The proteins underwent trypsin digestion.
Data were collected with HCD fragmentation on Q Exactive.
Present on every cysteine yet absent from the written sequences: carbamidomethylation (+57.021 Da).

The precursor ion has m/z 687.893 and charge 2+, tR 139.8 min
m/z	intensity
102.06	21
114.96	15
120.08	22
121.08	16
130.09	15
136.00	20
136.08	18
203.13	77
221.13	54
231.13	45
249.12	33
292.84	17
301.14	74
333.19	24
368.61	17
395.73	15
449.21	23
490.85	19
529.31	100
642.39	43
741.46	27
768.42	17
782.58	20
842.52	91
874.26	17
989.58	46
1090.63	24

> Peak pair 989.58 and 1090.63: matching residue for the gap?
The difference is 101.05, which corresponds to threonine (T), residue mass 101.05.

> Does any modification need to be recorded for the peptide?
Modifications to report: none.

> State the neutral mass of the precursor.
Neutral mass = 2 × (m/z − 1.00728) = 1373.771 Da.

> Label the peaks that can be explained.
y5 (529.31) | y6 (642.39) | y7 (741.46) | y8 (842.52) | y9 (989.58) | y10 (1090.63) | imm. F (120.08)

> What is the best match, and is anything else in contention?
VANTFTVIPISGR - firm

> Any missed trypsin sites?
No.

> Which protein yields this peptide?
High-affinity nitrate transporter (Nar2;1, Q4LEX3), residues 158 to 170 (other genes whose proteins hold it: 1).